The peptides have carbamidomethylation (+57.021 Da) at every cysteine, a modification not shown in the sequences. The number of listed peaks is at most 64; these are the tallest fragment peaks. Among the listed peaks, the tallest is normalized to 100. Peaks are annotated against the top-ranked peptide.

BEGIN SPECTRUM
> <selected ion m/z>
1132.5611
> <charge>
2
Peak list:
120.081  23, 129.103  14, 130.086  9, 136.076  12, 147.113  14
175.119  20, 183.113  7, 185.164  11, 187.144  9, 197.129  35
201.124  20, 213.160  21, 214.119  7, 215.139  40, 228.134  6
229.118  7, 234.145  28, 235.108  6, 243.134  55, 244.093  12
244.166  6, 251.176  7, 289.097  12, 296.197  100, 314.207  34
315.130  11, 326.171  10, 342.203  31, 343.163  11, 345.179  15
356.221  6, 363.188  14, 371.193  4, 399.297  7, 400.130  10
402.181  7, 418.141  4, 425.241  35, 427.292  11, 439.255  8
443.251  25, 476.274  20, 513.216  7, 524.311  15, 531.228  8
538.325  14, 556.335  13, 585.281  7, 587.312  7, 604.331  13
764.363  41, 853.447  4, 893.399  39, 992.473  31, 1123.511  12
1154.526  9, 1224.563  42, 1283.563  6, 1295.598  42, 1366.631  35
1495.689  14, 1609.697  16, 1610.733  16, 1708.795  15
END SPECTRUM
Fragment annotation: 147.11 is y1 +K, 234.15 is y2 +S, 363.19 is y3 +E, 476.27 is y4 +L, 604.33 is y5 +Q, 764.36 is y6 +C, 893.40 is y7 +E, 992.47 is y8 +V, 1123.51 is y9 +M, 1224.56 is y10 +T, 1295.60 is y11 +A, 1366.63 is y12 +A, 1495.69 is y13 +E, 1708.80 is y15 +VN, 215.14 is b2 +LT, 314.21 is b3 +V, 427.29 is b4 +L, 556.34 is b5 +E, 129.10 is y1-H2O, 130.09 is y1-NH3, 345.18 is y3-H2O, 587.31 is y5-NH3, 197.13 is b2-H2O, 296.20 is b3-H2O, 538.33 is b5-H2O, 187.14 is a2, 399.30 is a4, 183.11 is int. TV-H2O, 185.16 is int. VL-CO, 201.12 is int. TV, 213.16 is int. VL, 214.12 is int. VN, 229.12 is int. EV, 243.13 is int. LE, 244.09 is int. NE, 289.10 is int. CQ, 315.13 is int. NEA, 342.20 is int. VLE, 343.16 is int. EVN, 371.19 is int. QLE, 400.13 is int. ECQ-H2O, 402.18 is int. CQL, 418.14 is int. ECQ, 443.25 is int. TVLE
Top candidate: LTVLEVNEAATMVECQLESK
Conf.: confident, 99%
Mods: only the fixed ones
Chemical formula: C95H162N24O35S2
Monoisotopic mass: 2263.1076 Da
Intensity explained: 80%
Cleavages seen: 17 of 19
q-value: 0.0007
Order taken from the database: L1-T2, V6-N7

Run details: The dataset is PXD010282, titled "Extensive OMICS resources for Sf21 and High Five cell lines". The study's record names Spodoptera frugiperda and Trichoplusia ni. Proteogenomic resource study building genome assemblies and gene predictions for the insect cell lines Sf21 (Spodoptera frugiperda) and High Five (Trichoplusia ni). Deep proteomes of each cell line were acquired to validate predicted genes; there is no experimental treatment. Experimental condition: strain: Sf21; material: cells; extract: tryptic peptides, high pH reversed-phase prefractionated; method: MaxQuant Andromeda peak list, HCD FTMS. Digested with trypsin. Note that fragments of known charge are reported as if singly charged.